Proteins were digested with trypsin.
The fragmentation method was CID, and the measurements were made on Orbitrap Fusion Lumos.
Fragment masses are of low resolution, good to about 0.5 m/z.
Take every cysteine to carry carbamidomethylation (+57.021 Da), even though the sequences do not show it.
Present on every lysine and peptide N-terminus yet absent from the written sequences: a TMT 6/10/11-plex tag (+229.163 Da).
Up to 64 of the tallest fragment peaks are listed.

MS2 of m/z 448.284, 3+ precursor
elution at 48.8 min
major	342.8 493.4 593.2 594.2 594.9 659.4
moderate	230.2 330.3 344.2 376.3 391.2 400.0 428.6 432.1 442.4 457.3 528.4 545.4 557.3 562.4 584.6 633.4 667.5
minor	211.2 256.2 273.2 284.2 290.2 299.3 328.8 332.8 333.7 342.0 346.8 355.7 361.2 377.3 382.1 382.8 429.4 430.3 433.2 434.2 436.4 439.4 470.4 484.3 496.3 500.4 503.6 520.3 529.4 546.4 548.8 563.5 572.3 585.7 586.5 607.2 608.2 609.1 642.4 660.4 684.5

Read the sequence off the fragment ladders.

The precursor m/z of 448.284 at charge 3+ translates to a neutral mass of 1341.830 Da.

y ladder from the C-terminus, baseline water + proton = 19.018:
y1 376.3: +357.3 = K(+229.16)
y2 562.4: +186.1 = W
y3 659.4: +97.0 = P
MH+ minus the last y ion: 683.4 = maybe K(+229.16) + P, after taking off the terminal +229.16; order not shown

b ladder from the N-terminus, baseline proton = 1.007:
b1 344.2: +343.2 = N with the terminal +229.16
b2 457.3: +113.1 = L/I
b3 528.4: +71.1 = A
b4 684.5: +156.1 = R
Spacing between the final b ion and MH+ minus water: 640.3 = residues left unassigned

Peptide match NIARPWK; calc. mass 1341.829 Da. Note that the steps do not separate L from I.

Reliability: firm
Ion assignments:
y1: 376.3
y2: 562.4
y3: 659.4
y3 2+: 330.3
b1: 344.2
b2: 457.3
b3: 528.4
b4: 684.5
b4 2+: 342.8
b5 2+: 391.2
b6 2+: 484.3
y2-NH3: 545.4
y3-NH3: 642.4
b4-NH3: 667.5
precursor-H2O 3+: 442.4
y1 iso1: 377.3
b3 iso1: 529.4
y2-NH3 iso1: 546.4
y2 iso1: 563.5
y3 iso1: 660.4